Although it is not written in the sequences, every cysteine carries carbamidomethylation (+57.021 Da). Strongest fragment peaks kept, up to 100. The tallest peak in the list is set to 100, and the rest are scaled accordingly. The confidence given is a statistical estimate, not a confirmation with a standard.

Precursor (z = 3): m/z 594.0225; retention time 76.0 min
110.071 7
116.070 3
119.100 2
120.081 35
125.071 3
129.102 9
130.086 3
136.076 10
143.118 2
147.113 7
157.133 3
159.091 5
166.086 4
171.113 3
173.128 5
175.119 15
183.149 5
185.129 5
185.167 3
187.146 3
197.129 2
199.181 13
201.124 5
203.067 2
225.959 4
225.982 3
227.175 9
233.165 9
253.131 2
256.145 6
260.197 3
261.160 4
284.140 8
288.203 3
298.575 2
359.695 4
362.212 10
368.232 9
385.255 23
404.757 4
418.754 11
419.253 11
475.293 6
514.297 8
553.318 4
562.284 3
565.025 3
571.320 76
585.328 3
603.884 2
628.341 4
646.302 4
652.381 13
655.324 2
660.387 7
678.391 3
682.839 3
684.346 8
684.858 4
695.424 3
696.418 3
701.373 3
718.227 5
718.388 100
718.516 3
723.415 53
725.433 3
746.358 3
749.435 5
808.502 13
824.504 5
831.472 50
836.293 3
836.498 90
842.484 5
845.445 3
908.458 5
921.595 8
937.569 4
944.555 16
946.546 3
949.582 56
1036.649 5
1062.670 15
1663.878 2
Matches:
1) GLRPIDAIILFGEPIR (high)
Modified residues: none
Theoretical neutral mass: 1779.0407 Da
Mass error: +2.8 ppm
Backbone bonds with an ion: 11 of 15
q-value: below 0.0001
Observed mass: 1779.046 Da
Order not shown by the fragments: G1-L2, R3-D6
Explained peaks:
120.081  Imm-F
143.118  a2
157.133  AI-CO internal
171.113  b2
175.119  y1
185.129  AI internal
199.181  II-CO internal
227.175  II internal
233.165  LF-CO internal
261.160  LF internal
288.203  y2
359.695  y6++
362.212  b7++
368.232  y3-NH3
385.255  y3
418.754  b8++
419.253  b8++ iso1
475.293  b9++
514.297  y4
571.320  y5
652.381  b6
695.424  a7
718.388  y6
723.415  b7
808.502  a8
831.472  y7
836.498  b8
944.555  y8
949.582  b9
1062.670  b10

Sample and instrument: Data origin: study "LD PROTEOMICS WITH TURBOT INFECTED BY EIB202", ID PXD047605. The material is from Scophthalmus maximus. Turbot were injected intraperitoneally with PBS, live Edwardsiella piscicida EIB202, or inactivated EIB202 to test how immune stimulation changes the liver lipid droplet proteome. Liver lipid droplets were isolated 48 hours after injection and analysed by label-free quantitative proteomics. Recorded for this sample: material: liver lipid droplets; time: 48 hours post-injection; treatment: PBS injection (control). Digestion: trypsin. Fragmentation by HCD; spectra measured on Q Exactive HF.